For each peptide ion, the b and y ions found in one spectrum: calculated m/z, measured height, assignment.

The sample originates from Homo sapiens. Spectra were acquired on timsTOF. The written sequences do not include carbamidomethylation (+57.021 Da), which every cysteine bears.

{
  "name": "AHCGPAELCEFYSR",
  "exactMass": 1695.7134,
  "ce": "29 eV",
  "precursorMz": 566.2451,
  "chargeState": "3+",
  "mz": [498.7049, 723.2879, 362.1476, 426.1554, 836.3719, 594.2453, 425.2143, 701.3253, 861.3560, 974.4400, 369.1339, 1271.5725, 572.2827, 996.4026],
  "intensity": [100, 82, 75, 61, 48, 37, 34, 31, 30, 28, 25, 25, 20, 15],
  "ann": ["b(9)^2", "b(7)", "b(7)^2", "b(4)", "b(8)", "b(6)", "y(3)", "y(5)", "y(6)", "y(7)", "b(3)", "y(10)", "y(4)", "b(9)"]
}

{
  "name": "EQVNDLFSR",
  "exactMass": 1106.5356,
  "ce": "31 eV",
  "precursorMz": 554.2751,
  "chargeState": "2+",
  "mz": [751.3734, 850.4418, 637.3304, 409.2194, 522.3035, 258.1085, 262.1510, 357.1768],
  "intensity": [100, 63, 46, 41, 25, 23, 19, 17],
  "ann": ["y(6)", "y(7)", "y(5)", "y(3)", "y(4)", "b(2)", "y(2)", "b(3)"]
}

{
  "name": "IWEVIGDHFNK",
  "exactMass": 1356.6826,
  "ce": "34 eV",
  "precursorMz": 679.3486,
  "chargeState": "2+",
  "mz": [717.3315, 261.1557, 429.2133, 813.4141, 830.4155, 1244.6058, 660.3100, 1058.5265, 929.4839, 950.4730],
  "intensity": [100, 83, 80, 61, 47, 44, 40, 40, 33, 27],
  "ann": ["y(6)", "y(2)", "b(3)", "b(7)", "y(7)", "y(10)", "y(5)", "y(9)", "y(8)", "b(8)"]
}

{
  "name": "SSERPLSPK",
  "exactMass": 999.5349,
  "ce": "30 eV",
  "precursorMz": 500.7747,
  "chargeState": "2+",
  "mz": [757.3839, 460.2150, 244.1656, 826.4781, 541.3344, 331.1976, 913.5101, 670.3519, 697.4355],
  "intensity": [100, 49, 47, 40, 34, 33, 31, 27, 22],
  "ann": ["b(7)", "b(4)", "y(2)", "y(7)", "y(5)", "y(3)", "y(8)", "b(6)", "y(6)"]
}

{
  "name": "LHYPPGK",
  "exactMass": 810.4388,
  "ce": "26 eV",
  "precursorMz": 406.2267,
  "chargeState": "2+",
  "mz": [698.3621, 561.3031, 251.1503, 301.1870, 511.2664, 665.3406],
  "intensity": [100, 59, 46, 40, 34, 14],
  "ann": ["y(6)", "y(5)", "b(2)", "y(3)", "b(4)", "b(6)"]
}

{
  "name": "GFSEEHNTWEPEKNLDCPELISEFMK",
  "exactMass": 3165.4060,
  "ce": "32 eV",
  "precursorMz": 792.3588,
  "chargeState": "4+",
  "mz": [754.3804, 609.2465, 786.3417, 547.2836, 684.8123, 641.2963, 957.4186, 975.4710, 377.6938, 996.5070, 627.2989, 867.4645, 687.2733, 1217.4858, 1093.5598, 544.7252, 801.3162, 554.2643, 205.0972, 899.9052, 1133.0320, 843.3632, 1037.4340, 1150.4817, 902.3639, 1253.5905, 1039.9923, 1240.5773, 278.1533, 1207.0237, 1088.4432, 425.2217],
  "intensity": [100, 94, 91, 88, 86, 78, 77, 68, 67, 60, 56, 56, 52, 52, 49, 47, 47, 44, 42, 41, 41, 40, 37, 35, 35, 34, 33, 30, 29, 27, 26, 23],
  "ann": ["y(6)", "b(10)^2", "b(13)^2", "y(9)^2", "y(11)^2", "y(5)", "b(16)^2", "y(16)^2", "y(6)^2", "y(8)", "y(10)^2", "y(7)", "b(6)", "b(10)", "y(9)", "b(9)^2", "b(7)", "y(4)", "b(2)", "b(15)^2", "y(18)^2", "b(14)^2", "b(17)^2", "b(19)^2", "b(8)", "y(10)", "y(17)^2", "y(20)^2", "y(2)", "b(20)^2", "b(9)", "y(3)"]
}

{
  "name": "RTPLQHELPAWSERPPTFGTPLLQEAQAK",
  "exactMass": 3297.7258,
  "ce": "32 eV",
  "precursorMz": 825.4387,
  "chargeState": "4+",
  "mz": [665.3568, 536.7985, 499.2875, 1162.6053, 346.2085, 674.3468, 997.5677, 572.3171, 431.7301, 787.4308, 596.3515, 975.5370, 488.2722, 1078.5604, 733.4104, 1219.1473, 851.4446, 862.4530, 468.2929, 708.8727, 1151.5900, 985.5208],
  "intensity": [100, 96, 93, 79, 74, 66, 62, 58, 56, 56, 55, 49, 48, 47, 45, 39, 33, 32, 29, 27, 21, 19],
  "ann": ["b(11)^2", "b(9)^2", "y(9)^2", "y(21)^2", "y(3)", "y(6)", "y(9)", "b(10)^2", "b(7)^2", "y(7)", "b(5)", "b(8)", "b(8)^2", "y(19)^2", "b(6)", "y(22)^2", "b(14)^2", "b(7)", "b(4)", "b(12)^2", "b(20)^2", "y(18)^2"]
}

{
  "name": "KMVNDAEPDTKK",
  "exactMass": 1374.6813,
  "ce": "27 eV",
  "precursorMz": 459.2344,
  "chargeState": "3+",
  "mz": [588.3351, 615.2952, 588.2810, 294.6712, 473.2541, 717.3777, 376.2554, 659.3181, 788.3607, 491.2824, 1017.4847, 1116.5531, 359.2112],
  "intensity": [100, 37, 35, 29, 27, 24, 22, 20, 17, 14, 13, 12, 7],
  "ann": ["y(5)", "b(11)^2", "b(5)", "y(5)^2", "b(4)", "y(6)", "y(3)", "b(6)", "b(7)", "y(4)", "y(9)", "y(10)", "b(3)"]
}

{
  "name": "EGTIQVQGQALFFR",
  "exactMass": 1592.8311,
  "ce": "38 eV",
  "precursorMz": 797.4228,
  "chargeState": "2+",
  "mz": [838.4570, 966.5156, 1065.5840, 469.2558, 653.3770, 582.3398, 322.1874, 1193.6426, 401.2031, 529.2617, 781.4355, 628.3301, 288.1190, 756.3887, 813.4101, 1272.6583, 941.4687, 1012.5058, 1306.7267, 1419.7267, 1125.5898],
  "intensity": [100, 93, 85, 39, 39, 38, 30, 26, 21, 20, 20, 17, 15, 14, 10, 8, 5, 4, 4, 4, 3],
  "ann": ["y(7)", "y(8)", "y(9)", "y(3)", "y(5)", "y(4)", "y(2)", "y(10)", "b(4)", "b(5)", "y(6)", "b(6)", "b(3)", "b(7)", "b(8)", "b(12)", "b(9)", "b(10)", "y(11)", "b(13)", "b(11)"]
}